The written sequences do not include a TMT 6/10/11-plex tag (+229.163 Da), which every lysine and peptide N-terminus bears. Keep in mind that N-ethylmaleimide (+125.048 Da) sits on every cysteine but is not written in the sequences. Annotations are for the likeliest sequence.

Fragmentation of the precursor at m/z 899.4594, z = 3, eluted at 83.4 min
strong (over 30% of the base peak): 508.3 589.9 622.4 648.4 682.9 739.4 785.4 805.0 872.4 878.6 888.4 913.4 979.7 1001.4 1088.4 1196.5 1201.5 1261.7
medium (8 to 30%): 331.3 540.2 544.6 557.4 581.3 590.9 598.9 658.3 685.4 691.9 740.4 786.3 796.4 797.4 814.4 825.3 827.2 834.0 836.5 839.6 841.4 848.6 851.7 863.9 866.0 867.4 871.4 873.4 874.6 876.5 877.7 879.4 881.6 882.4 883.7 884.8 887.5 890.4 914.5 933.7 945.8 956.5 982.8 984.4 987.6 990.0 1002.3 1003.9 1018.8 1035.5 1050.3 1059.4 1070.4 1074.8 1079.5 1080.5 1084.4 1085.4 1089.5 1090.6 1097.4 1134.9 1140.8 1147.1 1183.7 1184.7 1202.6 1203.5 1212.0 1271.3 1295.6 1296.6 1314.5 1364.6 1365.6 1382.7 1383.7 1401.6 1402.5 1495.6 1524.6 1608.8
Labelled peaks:
m/z 508.3: y(4)
m/z 622.4: y(5)
m/z 785.4: y(6)
m/z 872.4: y(7)
m/z 1001.4: y(8)
m/z 1088.4: y(9)
m/z 1201.5: y(10)
m/z 658.3: y(11)^2
m/z 1401.6: y(12)
m/z 1183.7: y(20)^2
m/z 331.3: b(1)
m/z 557.4: b(3)
m/z 685.4: b(4)
m/z 913.4: b(5)
m/z 1097.4: b(7)
m/z 1196.5: b(8)
m/z 1295.6: b(9)
m/z 648.4: b(9)^2
m/z 1382.7: b(10)
m/z 691.9: b(10)^2
m/z 1608.8: b(12)
m/z 805.0: b(12)^2
m/z 848.6: b(13)^2
m/z 956.5: b(15)^2
m/z 1212.0: b(19)^2
m/z 1261.7: b(20)^2
m/z 984.4: y(8)-NH3
m/z 1079.5: b(7)-H2O
m/z 1364.6: b(10)-H2O
m/z 682.9: b(10)-H2O^2
m/z 739.4: b(11)-H2O^2
m/z 839.6: b(13)-H2O^2
m/z 1070.4: y(18)^2 or y(9)-H2O
m/z 786.3: y(6) iso1
m/z 873.4: y(7) iso1
m/z 914.5: b(5) iso1
m/z 1002.3: y(8) iso1
m/z 1089.5: y(9) iso1
m/z 1202.6: y(10) iso1
m/z 1296.6: b(9) iso1
m/z 1365.6: b(10)-H2O iso1
m/z 1383.7: b(10) iso1
m/z 1402.5: y(12) iso1
Candidate: TPEQCPSVVSLLSESYNPHVR [0.99]
Modified residues: only the fixed ones; Monoisotopic mass: 2695.3479 Da; Error: +3.2 ppm; Taxon: Mus musculus; Stretches of unproven order: P2-E3, P6-S7, P18-H19

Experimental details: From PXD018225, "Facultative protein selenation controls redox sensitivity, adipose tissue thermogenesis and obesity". The biological source of the sample is Mus musculus. Digestion was done with trypsin. Setup: LTQ Orbitrap Velos, CID. The fragment scans are low resolution (about ±0.5 m/z).